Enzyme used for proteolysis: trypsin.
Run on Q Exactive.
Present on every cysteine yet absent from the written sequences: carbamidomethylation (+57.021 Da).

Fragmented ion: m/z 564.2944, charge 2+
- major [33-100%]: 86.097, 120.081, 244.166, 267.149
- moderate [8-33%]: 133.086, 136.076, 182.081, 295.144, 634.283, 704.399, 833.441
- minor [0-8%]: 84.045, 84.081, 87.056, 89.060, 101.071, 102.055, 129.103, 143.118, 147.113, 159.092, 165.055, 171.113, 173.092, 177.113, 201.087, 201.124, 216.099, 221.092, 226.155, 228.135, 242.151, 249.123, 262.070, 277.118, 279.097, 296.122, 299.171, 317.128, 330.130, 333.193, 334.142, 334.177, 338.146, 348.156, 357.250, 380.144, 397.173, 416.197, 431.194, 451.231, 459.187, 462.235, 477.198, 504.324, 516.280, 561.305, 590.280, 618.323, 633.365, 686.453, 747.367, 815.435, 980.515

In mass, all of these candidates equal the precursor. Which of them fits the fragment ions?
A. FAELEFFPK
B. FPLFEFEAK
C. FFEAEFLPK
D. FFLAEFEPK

FFEAEFLPK (C). The number of matched b and y ions is 6 for A, 2 for B, 9 for C and 5 for D.

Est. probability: 99%
Fragment assignments:
84.045 imm(E-H2O)
84.081 imm(K-NH3)
86.097 imm(L/I)
102.055 imm(E)
120.081 imm(F)
129.103 y1-H2O
147.113 y1
173.092 int EA-CO
201.087 int EA
226.155 y2-H2O
244.166 y2
249.123 int FE-CO
267.149 a2
277.118 int FE
295.144 b2
330.130 int EAE
348.156 int FEA
357.250 y3
477.198 int FEAE
504.324 y4
633.365 y5
704.399 y6
815.435 y7-H2O
833.441 y7
980.515 y8